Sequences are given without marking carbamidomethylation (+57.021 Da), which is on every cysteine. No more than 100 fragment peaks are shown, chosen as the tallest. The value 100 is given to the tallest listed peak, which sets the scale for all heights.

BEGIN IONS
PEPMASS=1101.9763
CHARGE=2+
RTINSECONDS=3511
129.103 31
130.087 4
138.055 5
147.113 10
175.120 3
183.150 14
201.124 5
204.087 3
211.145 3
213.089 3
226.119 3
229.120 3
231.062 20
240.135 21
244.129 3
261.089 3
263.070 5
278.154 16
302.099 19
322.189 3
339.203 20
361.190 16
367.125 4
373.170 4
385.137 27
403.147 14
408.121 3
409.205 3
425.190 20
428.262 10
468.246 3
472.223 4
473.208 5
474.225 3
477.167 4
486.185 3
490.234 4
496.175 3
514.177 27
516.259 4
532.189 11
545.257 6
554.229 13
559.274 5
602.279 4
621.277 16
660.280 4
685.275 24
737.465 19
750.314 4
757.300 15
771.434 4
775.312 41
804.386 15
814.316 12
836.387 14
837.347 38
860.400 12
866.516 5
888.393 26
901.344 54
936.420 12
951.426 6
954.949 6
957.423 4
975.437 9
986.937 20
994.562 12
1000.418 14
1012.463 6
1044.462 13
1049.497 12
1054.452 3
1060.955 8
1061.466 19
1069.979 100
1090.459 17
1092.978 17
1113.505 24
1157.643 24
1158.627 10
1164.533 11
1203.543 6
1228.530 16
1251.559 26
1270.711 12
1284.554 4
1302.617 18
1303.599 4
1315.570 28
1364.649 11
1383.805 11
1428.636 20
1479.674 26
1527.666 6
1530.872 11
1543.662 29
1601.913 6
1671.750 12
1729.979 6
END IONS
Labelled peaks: 147.11 y1, 278.15 y2, 425.19 y3, 554.23 y4, 685.28 y5, 814.32 y6, 901.34 y7, 1000.42 y8, 1113.51 y9, 1228.53 y10, 1315.57 y11, 1428.64 y12, 1543.66 y13, 1671.75 y14, 836.39 y14²⁺, 951.43 y16²⁺, 986.94 y17²⁺, 1044.46 y18²⁺, 231.06 b2, 302.10 b3, 403.15 b4, 532.19 b5, 660.28 b6, 775.31 b7, 888.39 b8, 975.44 b9, 1090.46 b10, 1203.54 b11, 602.28 b11²⁺, 1302.62 b12, 129.10 y1-H2O, 130.09 y1-NH3, 361.19 y3-CH4SO, 490.23 y4-CH4SO, 621.28 y5-CH4SO, 750.31 y6-CH4SO, 837.35 y7-CH4SO, 936.42 y8-CH4SO, 1049.50 y9-CH4SO, 1164.53 y10-CH4SO, 1251.56 y11-CH4SO, 1364.65 y12-CH4SO, 1479.67 y13-CH4SO, 804.39 y14-CH4SO²⁺, 954.95 y17-CH4SO²⁺, 1012.46 y18-CH4SO²⁺, 385.14 b4-H2O, 514.18 b5-H2O, 757.30 b7-H2O, 957.42 b9-H2O, 860.40 a8, 1069.98 parent-CH4SO²⁺, 1092.98 parent-H2O²⁺, 201.12 internal-LS, 229.12 internal-DL, 244.13 internal-KD, 261.09 internal-EM, 373.17 internal-EKD, 477.17 internal-SEME
Putative peptide: DDATEKDLSDLVSEMEM(ox)MK
Certainty: 0.90
Other possibilities: DDATEKDLSDLVSEMEMM(ox)K [0.05]
Modifications: oxidation on M17; Elemental formula: C88H147N21O38S3; Mass error: +0.1 ppm; Share of listed intensity explained: 77%; Protein match: Fibroblast growth factor receptor 2 (FGFR2, P21802); Organism: Homo sapiens; Precursor neutral mass: 2201.938 Da; Residues whose order the peaks leave open: none

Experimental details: Biological source: Homo sapiens. The digest was prepared with trypsin. Fragmentation = HCD.